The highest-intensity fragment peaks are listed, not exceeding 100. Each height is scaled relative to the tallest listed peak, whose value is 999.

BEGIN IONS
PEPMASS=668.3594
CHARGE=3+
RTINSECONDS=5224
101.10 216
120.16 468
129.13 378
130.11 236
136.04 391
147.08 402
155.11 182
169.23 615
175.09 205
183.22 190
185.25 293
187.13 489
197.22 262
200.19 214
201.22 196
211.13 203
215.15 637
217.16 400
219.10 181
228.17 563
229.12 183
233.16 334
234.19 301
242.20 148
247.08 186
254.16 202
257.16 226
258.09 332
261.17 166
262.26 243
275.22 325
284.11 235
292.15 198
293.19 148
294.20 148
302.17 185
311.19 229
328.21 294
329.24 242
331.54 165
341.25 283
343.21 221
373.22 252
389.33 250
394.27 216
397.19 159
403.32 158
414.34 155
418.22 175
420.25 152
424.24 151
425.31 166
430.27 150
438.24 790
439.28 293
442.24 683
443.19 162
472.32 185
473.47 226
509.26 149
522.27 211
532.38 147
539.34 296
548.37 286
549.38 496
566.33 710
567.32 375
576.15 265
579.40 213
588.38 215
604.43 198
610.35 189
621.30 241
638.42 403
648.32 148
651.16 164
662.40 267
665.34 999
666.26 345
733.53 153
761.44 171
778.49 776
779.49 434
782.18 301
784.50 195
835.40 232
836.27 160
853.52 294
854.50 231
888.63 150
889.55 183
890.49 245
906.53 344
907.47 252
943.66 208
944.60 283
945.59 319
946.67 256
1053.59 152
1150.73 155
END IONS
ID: VDLNPVGTGPFQLVQYQK (confidence 0.99)
Formula: C92H143N23O27 | Calculated mass: 2002.0524 Da | Intensity explained: 46% | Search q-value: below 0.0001 | Order not shown by the fragments: V1-D2, G7-G9
Interpreted peaks: 120.16 = immonium F, 129.13 = y1-H2O, 136.04 = immonium Y, 147.08 = y1, 187.13 = a2, 215.15 = b2, 257.16 = y2-H2O, 275.22 = y2, 328.21 = b3, 420.25 = y3-H2O, 424.24 = b4-H2O, 438.24 = y3, 439.28 = y3 M+1, 442.24 = b4, 443.19 = b4 M+1, 522.27 = b5-NH3, 539.34 = b5, 549.38 = b11++, 566.33 = y4, 604.43 = y10++ or b12-H2O++, 610.35 = a6, 638.42 = b6, 648.32 = y5-NH3, 662.40 = precursor-H2O+++, 665.34 = y5, 666.26 = y5 M+1, 761.44 = y6-NH3, 778.49 = y6, 779.49 = y6 M+1, 853.52 = b9, 889.55 = y7-NH3, 906.53 = y7, 907.47 = y7 M+1, 1053.59 = y8, 1150.73 = y9

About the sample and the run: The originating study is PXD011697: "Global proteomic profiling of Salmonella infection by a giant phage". Origin (species): Salmonella phage SPN3US. Recorded for this sample: material: cells; medium: M9CA medium with glucose. The digestion used trypsin. Tandem mass spectra were obtained on Orbitrap Fusion Lumos. Fragment m/z values are accurate only to about 0.5.